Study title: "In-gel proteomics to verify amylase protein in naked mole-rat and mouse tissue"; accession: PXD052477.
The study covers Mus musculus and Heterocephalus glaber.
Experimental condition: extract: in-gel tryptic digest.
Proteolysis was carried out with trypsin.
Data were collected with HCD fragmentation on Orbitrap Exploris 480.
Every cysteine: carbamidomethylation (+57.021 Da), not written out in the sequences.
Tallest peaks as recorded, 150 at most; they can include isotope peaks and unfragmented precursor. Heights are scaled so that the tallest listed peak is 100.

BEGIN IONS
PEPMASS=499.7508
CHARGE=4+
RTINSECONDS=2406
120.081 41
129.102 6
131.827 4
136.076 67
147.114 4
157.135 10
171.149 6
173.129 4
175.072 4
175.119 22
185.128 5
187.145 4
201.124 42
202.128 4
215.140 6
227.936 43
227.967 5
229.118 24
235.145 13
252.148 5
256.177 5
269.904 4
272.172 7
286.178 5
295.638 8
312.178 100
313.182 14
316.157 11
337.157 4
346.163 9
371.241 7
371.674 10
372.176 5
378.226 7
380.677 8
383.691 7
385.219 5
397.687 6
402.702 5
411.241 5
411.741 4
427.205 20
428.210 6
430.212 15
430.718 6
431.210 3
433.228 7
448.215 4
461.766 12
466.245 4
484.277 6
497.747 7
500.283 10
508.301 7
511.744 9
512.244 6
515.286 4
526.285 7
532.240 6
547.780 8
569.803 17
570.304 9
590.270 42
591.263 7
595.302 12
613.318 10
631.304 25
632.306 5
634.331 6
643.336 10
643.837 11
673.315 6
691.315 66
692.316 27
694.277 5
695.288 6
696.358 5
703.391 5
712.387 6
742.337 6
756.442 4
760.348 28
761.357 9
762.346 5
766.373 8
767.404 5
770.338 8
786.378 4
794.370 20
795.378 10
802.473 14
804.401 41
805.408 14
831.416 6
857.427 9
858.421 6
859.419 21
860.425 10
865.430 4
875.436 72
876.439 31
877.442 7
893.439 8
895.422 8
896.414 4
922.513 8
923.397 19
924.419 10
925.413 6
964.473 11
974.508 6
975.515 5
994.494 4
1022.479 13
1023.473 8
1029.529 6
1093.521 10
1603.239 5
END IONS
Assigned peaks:
| m/z | ion |
|---|---|
| 175.12 | y1 |
| 312.18 | y2 |
| 427.21 | y3 |
| 590.27 | y4 |
| 295.64 | y4(2+) |
| 691.32 | y5 |
| 346.16 | y5(2+) |
| 804.40 | y6 |
| 402.70 | y6(2+) |
| 875.44 | y7 |
| 974.51 | y8 |
| 229.12 | b2 |
| 712.39 | b6 |
| 859.42 | b7 |
| 430.21 | b7(2+) |
| 1022.48 | b8 |
| 511.74 | b8(2+) |
| 337.16 | y5-H2O(2+) |
| 857.43 | y7-H2O |
| 201.12 | a2 |
| 157.14 | internal AL-CO |
| 185.13 | internal AL |
| 187.15 | internal LT-CO |
| 215.14 | internal LT |
| 256.18 | internal VR |
| 286.18 | internal ALT |
| 385.22 | internal EVR |
| 532.24 | internal RPMM(ox) |
| 136.08 | imm. Y |
| 202.13 | a2 iso1 |
| 313.18 | y2 iso1 |
| 428.21 | y3 iso1 |
| 430.72 | b7(2+) iso1 |
| 512.24 | b8(2+) iso1 |
| 692.32 | y5 iso1 |
| 805.41 | y6 iso1 |
| 860.43 | b7 iso1 |
| 876.44 | y7 iso1 |
| 877.44 | y7 iso2 |
| 975.52 | y8 iso1 |
First choice: VEVRPMM(ox)YVALTYDHR
ID confidence: 90%
Other possibilities: VEVRPM(ox)MYVALTYDHR, probability 5%
These differ only in where the modification sits.
Mods: oxidation on M7; Error: +1.7 ppm; Intensity explained: 54%; Measured neutral mass: 1994.974 Da; Residues the ladder does not order: V1-E2, V3-M6